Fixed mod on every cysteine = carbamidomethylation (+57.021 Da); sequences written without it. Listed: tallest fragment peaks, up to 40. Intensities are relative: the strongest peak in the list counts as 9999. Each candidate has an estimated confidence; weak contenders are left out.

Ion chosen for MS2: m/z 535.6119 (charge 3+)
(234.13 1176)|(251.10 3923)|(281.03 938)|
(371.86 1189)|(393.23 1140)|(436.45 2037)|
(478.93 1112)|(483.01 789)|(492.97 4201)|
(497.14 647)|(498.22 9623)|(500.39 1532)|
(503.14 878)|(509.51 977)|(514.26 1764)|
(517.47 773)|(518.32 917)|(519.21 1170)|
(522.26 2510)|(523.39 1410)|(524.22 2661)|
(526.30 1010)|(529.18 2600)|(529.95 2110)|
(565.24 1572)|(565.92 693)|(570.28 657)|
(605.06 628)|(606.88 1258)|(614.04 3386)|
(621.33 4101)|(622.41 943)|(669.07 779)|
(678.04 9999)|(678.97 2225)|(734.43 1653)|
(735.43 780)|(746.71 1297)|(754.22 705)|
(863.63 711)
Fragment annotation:
678.04	y11^2
498.22	y12^3
492.97	b8^2
621.33	y5
251.10	b2
614.04	y10^2
522.26	y4
436.45	b7^2
734.43	y6
565.24	y9^2
746.71	y12^2
606.88	b10^2
371.86	b6^2
393.23	y3
622.41	y5 isotope
735.43	y6 isotope
669.07	y11-H2O^2
863.63	y7
605.06	y10-H2O^2
Proposed sequence: LHKPHEEIVESMR
Confidence: very strong, 99%
Mods: none
Chemical formula: C69H113N21O21S
Error: -0.1 ppm
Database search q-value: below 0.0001
Order taken from the database: H5-E6, S11-R13

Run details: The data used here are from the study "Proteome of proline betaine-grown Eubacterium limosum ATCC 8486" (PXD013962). Source species: Eubacterium limosum. Conditions of this sample: strain: ATCC 8486; material: cells; medium: defined medium with 50 mM proline betaine; treatment: growth substrate proline betaine. Enzyme: trypsin. Acquired on Orbitrap Fusion. MS2 resolution: low (0.5 m/z tolerance).